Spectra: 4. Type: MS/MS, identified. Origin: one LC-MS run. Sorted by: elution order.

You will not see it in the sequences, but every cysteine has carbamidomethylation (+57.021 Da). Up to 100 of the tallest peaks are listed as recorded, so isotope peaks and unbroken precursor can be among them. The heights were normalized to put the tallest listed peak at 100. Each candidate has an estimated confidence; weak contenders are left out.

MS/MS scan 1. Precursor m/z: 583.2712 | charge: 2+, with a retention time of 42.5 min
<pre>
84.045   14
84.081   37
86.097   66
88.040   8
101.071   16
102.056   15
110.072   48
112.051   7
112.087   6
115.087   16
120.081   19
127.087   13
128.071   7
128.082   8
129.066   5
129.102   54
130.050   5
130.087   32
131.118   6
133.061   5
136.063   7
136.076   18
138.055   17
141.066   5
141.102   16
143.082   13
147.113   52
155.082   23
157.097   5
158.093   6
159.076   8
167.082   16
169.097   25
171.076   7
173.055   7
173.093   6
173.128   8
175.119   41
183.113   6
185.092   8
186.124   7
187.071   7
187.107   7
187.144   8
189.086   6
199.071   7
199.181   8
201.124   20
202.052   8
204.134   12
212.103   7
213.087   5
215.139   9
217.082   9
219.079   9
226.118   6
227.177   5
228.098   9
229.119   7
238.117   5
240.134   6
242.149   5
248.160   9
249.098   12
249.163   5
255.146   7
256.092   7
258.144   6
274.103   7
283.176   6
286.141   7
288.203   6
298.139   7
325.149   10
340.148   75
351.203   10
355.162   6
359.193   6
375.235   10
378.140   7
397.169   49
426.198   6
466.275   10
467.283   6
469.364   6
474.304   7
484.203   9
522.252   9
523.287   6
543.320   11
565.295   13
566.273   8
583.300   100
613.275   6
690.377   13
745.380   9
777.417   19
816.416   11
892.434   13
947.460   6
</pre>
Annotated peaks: 175.119: y1 +R, 288.203: y2 +I, 543.320: y5 +SPA, 745.380: y7 +SD, 816.416: y8 +A, 947.460: y9 +M, 219.079: b2 +AM(ox), 158.093: y1-NH3, 155.082: b2-CH4SO, 86.097: immonium L/I, 88.040: immonium D, 112.087: immonium R-NH3
What it could be:
1. AM(ox)MASDSPAIR, 0.90
Formula: C46H80N14O17S2
Mass error: +1.0 ppm
Backbone bonds with an ion: 6 of 10
Protein: Multifunctional protein pyr-1 (pyr-1, Q18990)

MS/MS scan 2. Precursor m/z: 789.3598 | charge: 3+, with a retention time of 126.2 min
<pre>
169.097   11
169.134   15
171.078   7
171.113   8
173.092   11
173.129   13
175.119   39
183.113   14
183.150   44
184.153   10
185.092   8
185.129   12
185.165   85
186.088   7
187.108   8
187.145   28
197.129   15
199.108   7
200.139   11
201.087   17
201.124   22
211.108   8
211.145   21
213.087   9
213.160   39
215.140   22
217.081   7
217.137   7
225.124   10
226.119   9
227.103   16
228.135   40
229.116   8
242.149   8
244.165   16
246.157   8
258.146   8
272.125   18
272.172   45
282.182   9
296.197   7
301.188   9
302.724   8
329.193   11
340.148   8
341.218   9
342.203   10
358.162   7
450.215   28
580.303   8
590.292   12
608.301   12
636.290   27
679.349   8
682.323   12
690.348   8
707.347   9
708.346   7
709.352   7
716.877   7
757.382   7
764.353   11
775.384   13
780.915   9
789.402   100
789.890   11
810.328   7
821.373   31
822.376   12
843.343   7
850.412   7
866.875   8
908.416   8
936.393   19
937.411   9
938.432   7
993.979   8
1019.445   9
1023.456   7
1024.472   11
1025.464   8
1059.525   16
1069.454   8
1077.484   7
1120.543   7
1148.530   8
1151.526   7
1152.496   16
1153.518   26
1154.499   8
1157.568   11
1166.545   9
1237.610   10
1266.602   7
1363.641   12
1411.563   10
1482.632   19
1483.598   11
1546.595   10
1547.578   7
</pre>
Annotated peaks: 175.119: y1 +R, 450.215: y4 +GSM, 636.290: y5 +W, 764.353: y6 +Q, 821.373: y7 +G, 936.393: y8 +D, 1546.595: y13, 213.160: b2 +IV, 342.203: b3 +E, 1411.563: y12-CH4SO, 1266.602: b11-NH3, 185.165: a2, 340.148: internal-ELD-H2O, 358.162: internal-ELD, 822.376: y7 isotope
What it could be:
1. IVELDLHANDYM(ox)DGQWGSMR, 0.99
Formula: C101H152N28O34S2
Mass error: +4.6 ppm
Backbone bonds with an ion: 9 of 19
Protein: Fatty acid synthase (fasn-1, P91871)

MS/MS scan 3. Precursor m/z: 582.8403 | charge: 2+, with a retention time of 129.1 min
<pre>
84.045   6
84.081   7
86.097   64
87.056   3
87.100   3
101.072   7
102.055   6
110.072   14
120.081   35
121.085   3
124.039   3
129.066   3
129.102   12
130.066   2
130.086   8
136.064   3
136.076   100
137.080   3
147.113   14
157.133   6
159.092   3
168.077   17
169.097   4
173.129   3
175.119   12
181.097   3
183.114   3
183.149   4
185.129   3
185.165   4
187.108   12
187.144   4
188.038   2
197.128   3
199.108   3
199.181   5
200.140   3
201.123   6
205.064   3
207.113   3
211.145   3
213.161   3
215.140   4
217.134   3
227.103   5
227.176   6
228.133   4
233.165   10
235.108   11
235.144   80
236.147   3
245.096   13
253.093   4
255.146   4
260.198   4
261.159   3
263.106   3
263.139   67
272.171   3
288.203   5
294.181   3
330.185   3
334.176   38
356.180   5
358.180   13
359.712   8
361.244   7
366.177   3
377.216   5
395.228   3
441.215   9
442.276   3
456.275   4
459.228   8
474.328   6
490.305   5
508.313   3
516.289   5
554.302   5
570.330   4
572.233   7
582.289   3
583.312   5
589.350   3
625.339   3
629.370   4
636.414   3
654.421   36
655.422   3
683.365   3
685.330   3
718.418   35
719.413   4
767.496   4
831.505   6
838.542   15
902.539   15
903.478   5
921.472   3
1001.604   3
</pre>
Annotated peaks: 147.113: y1 +K, 260.198: y2 +I, 361.244: y3 +T, 474.328: y4 +L, 718.418: y6 +PM(ox), 359.712: y6^2, 831.505: y7 +L, 902.539: y8 +A, 263.139: b2 +VY, 334.176: b3 +A, 129.102: y1-H2O, 130.086: y1-NH3, 654.421: y6-CH4SO, 838.542: y8-CH4SO, 1001.604: y9-CH4SO, 235.144: a2, 157.133: internal-AL-CO, 183.149: internal-LP-CO, 185.129: internal-AL, 187.144: internal-LT-CO, 197.128: internal-LT-H2O, 207.113: internal-YA-CO, 211.145: internal-LP, 215.140: internal-LT, 235.108: internal-YA, 245.096: internal-PM(ox), 358.180: internal-LPM(ox), 459.228: internal-PM(ox)LT, 84.081: immonium K-NH3, 86.097: immonium L/I, 136.076: immonium Y, 87.100: immonium L/I isotope, 137.080: immonium Y isotope, 236.147: a2 isotope, 655.422: y6-CH4SO isotope
What it could be:
1. VYALPM(ox)LTIK, 0.99
Formula: C55H93N11O14S
Mass error: +3.1 ppm
Backbone bonds with an ion: 7 of 9
Protein: Leucine--tRNA ligase (lars-1, Q09996)

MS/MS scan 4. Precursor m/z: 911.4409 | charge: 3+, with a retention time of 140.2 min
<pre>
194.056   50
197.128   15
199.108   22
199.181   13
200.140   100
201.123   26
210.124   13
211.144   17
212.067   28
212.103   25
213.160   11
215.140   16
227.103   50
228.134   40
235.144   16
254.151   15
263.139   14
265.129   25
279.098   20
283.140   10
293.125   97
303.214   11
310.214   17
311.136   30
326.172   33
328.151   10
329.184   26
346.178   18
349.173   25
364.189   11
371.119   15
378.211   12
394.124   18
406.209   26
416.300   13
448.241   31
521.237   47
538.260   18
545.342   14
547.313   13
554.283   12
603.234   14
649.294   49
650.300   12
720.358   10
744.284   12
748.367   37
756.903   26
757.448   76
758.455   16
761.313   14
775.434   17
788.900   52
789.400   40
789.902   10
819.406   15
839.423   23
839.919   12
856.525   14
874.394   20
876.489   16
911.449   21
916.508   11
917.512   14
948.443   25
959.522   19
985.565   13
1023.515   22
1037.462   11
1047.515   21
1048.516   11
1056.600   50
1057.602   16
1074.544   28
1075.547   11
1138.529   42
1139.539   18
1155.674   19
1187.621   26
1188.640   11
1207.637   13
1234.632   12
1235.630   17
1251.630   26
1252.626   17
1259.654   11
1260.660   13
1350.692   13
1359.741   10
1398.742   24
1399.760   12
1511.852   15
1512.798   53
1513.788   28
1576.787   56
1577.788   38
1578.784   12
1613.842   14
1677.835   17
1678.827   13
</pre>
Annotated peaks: 303.214: y2 +RK, 416.300: y3 +L, 545.342: y4 +E, 775.434: y6 +TE, 876.489: y7 +T, 1023.515: y8 +M(ox), 1138.529: y9 +D, 1251.630: y10 +L, 1350.692: y11 +V, 1576.787: y13 +PE, 788.900: y13^2, 1677.835: y14 +T, 839.423: y14^2, 228.134: b2 +QV, 329.184: y5-NH3^2, 959.522: y8-CH4SO, 1074.544: y9-CH4SO, 1187.621: y10-CH4SO, 1512.798: y13-CH4SO, 756.903: y13-CH4SO^2, 1613.842: y14-CH4SO, 1047.515: y18-H2O^2, 210.124: b2-H2O, 603.234: b5-H2O, 761.313: b7-H2O, 874.394: b8-H2O, 1037.462: b9-H2O, 200.140: a2, 326.172: internal-PEV, 328.151: internal-TPE, 394.124: internal-YDD, 554.283: internal-PEVLD, 789.400: y13^2 isotope, 789.902: y13^2 2nd isotope, 839.919: y14^2 isotope, 1075.547: y9-CH4SO isotope, 1139.539: y9 isotope, 1252.626: y10 isotope, 1513.788: y13-CH4SO isotope, 1577.788: y13 isotope, 1578.784: y13 2nd isotope, 1678.827: y14 isotope
What it could be:
1. QVYDDGTLYTPEVLDM(ox)TTEELRK, 0.99
Formula: C118H186N28O44S
Mass error: +4.0 ppm
Backbone bonds with an ion: 12 of 22
Protein: Large ribosomal subunit protein uL10 (rplp-0, Q93572)

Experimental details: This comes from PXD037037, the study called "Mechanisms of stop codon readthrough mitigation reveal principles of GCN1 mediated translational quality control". Organisms in this study: Caenorhabditis elegans and Homo sapiens. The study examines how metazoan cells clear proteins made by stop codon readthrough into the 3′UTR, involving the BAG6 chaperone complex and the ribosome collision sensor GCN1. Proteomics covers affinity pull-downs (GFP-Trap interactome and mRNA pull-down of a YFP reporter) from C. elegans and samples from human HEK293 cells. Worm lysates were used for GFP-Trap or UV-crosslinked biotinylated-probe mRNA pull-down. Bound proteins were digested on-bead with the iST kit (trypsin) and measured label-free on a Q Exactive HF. The peptides result from digestion with trypsin. Spectra were recorded on Q Exactive HF using HCD fragmentation.